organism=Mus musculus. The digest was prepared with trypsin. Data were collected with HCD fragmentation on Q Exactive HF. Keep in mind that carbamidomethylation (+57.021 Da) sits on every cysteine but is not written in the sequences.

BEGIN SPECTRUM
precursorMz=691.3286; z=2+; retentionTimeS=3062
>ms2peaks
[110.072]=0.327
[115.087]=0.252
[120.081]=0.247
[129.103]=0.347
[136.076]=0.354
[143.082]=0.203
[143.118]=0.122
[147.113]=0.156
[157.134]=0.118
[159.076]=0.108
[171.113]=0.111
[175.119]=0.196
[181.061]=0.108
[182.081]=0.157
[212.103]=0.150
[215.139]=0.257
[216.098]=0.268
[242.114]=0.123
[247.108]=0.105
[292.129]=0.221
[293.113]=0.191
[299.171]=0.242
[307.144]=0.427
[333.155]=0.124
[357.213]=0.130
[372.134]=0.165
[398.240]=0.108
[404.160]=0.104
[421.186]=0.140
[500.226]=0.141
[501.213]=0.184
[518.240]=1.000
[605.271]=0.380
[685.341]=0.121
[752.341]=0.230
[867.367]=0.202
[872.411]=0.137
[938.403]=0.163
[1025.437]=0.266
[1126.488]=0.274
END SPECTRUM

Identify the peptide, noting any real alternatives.
AAITSADFSPNCK
Match confidence: 99%

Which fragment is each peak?
a2 (115.087); immonium F (120.081); y1-18 (129.103); b2 (143.082); y1 (147.113); int(SA) (159.076); int(PN) (212.103); int(IT) (215.139); y2 (307.144); b4 (357.213); int(PNC) (372.134); y3-17 (404.160); y3 (421.186); y4-18 (500.226); y4-17 (501.213); y4 (518.240); y5 (605.271); y6 (752.341); y7 (867.367); y8 (938.403); y9 (1025.437); y10 (1126.488)

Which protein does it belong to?
POC1 centriolar protein homolog B (Poc1b, Q8BHD1), residues 19 to 31.

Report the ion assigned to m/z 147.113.
m/z 147.113 is identified as y1, representing the last residue (K), charge 1+.